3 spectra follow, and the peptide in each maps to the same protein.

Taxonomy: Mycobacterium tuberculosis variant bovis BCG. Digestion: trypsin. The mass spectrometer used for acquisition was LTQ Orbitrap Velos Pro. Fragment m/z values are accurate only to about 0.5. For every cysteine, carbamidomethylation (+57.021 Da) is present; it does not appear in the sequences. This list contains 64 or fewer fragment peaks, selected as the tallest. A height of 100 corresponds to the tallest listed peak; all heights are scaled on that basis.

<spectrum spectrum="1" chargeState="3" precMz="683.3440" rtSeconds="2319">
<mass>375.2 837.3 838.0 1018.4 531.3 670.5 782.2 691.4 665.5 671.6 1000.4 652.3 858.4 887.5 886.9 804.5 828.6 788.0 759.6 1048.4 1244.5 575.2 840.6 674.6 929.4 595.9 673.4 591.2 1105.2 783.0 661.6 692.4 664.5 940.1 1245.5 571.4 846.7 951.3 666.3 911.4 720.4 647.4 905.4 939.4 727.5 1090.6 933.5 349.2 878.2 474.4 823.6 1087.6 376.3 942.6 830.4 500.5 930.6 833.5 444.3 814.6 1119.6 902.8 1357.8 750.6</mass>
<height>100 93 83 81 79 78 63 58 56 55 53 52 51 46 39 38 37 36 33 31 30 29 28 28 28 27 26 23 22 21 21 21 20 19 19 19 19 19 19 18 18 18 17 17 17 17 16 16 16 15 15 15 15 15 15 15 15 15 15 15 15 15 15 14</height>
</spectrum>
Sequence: VATIDAVGMAADELCGVVEK (99%)
Explained peaks: y3 +VEK = 375.2, y4 +V = 474.4, y5 +G = 531.3, y6 +C = 691.4, y7 +L = 804.5, y8 +E = 933.5, y9 +D = 1048.4, y10 +A = 1119.6, y11(2+) +A = 595.9, y12(2+) +M = 661.6, y18(2+) = 939.4, b6 = 571.4, b8 +VG = 727.5, b9 +M = 858.4, b10 +A = 929.4, b11 +A = 1000.4, b13 +DE = 1244.5, b14 +L = 1357.8, b15(2+) +C = 759.6, b16(2+) +G = 788.0, b17(2+) +V = 837.3, b18(2+) +V = 886.9, b19(2+) +E = 951.3, b10-H2O = 911.4, b15-H2O(2+) = 750.6, b17-H2O(2+) = 828.6, b19-H2O(2+) = 942.6, a9 = 830.4, b14-H2O(2+) or b7 = 670.5, y3 13C = 376.3, y6 13C = 692.4, b10 13C = 930.6, b13 13C = 1245.5

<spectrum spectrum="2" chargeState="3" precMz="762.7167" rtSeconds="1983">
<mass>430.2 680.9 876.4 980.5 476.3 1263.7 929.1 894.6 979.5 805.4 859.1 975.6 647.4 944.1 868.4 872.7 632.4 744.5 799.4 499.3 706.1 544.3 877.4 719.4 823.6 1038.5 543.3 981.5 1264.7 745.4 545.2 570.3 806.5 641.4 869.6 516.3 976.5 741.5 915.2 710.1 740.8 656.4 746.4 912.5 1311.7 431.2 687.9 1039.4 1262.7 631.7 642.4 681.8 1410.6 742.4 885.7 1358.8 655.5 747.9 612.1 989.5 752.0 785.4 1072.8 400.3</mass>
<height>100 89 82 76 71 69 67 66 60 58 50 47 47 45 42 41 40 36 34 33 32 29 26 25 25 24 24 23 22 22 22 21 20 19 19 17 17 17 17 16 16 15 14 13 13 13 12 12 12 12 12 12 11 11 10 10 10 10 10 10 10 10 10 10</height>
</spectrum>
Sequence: AAADAVAAQVGIDSAVADM[Oxidation]LPEGK (99%)
Explained peaks: y4 = 430.2, y5 +L = 543.3, y7 +DM[Oxidation] = 805.4, y8 +A = 876.4, y9 +V = 975.6, y14(2+) = 710.1, y16(2+) +QV = 823.6, y17(2+) +A = 859.1, y18(2+) +A = 894.6, y19(2+) +V = 944.1, y20(2+) +A = 979.5, y22(2+) +AD = 1072.8, b5 = 400.3, b6 +V = 499.3, b7 +A = 570.3, b8 +A = 641.4, b10 +QV = 868.4, b12 +GI = 1038.5, b15 +DSA = 1311.7, b15(2+) = 656.4, b16 +V = 1410.6, b16(2+) = 706.1, b17(2+) +A = 741.5, b18(2+) +D = 799.4, b19(2+) +M[Oxidation] = 872.7, b20(2+) +L = 929.1, b15-H2O(2+) = 647.4, y4 13C = 431.2, y7 13C = 806.5, b10 13C = 869.6, y8 13C = 877.4, y9 13C = 976.5, b12 13C = 1039.4

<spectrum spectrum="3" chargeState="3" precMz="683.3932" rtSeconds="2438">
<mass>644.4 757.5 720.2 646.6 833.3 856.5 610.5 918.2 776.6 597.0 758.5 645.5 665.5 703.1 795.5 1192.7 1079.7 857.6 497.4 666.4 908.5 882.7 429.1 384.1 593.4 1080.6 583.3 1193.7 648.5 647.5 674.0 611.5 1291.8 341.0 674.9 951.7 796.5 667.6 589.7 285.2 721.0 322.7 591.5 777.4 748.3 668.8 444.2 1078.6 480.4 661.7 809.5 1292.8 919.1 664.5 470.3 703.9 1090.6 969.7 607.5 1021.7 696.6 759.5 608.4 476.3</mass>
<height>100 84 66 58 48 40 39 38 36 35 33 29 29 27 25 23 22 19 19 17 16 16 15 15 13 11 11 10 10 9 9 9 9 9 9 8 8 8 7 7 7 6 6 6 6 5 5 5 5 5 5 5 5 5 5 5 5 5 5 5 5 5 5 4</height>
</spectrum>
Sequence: NVAVLLPDGAELVIPASELK (99%)
Explained peaks: y4 = 476.3, y6 +PA = 644.4, y6(2+) = 322.7, y7 +I = 757.5, y8 +V = 856.5, y8(2+) = 429.1, y9 +L = 969.7, y14(2+) = 720.2, y15(2+) +L = 776.6, y16(2+) +L = 833.3, y17(2+) +V = 882.7, y18(2+) +A = 918.2, b3 +NVA = 285.2, b5 +VL = 497.4, b6 +L = 610.5, b11 = 1079.7, b12 +L = 1192.7, b12(2+) = 597.0, b13 +V = 1291.8, b13(2+) = 646.6, b14(2+) +I = 703.1, b5-NH3 = 480.4, b6-NH3 = 593.4, b19(2+) or y9-H2O = 951.7, b6 13C = 611.5, y6 13C = 645.5, y7 13C = 758.5, y8 13C = 857.6, b11 13C = 1080.6, b12 13C = 1193.7, b13 13C = 1292.8

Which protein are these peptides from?
Cation-transporting P-type ATPase B (ctpB, P9WPT9).

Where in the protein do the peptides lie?
VATIDAVGMAADELCGVVEK (53-72), NVAVLLPDGAELVIPASELK (248-267), AAADAVAAQVGIDSAVADMLPEGK (604-627).

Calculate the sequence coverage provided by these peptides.
In residues: 64 of 752, or 9%.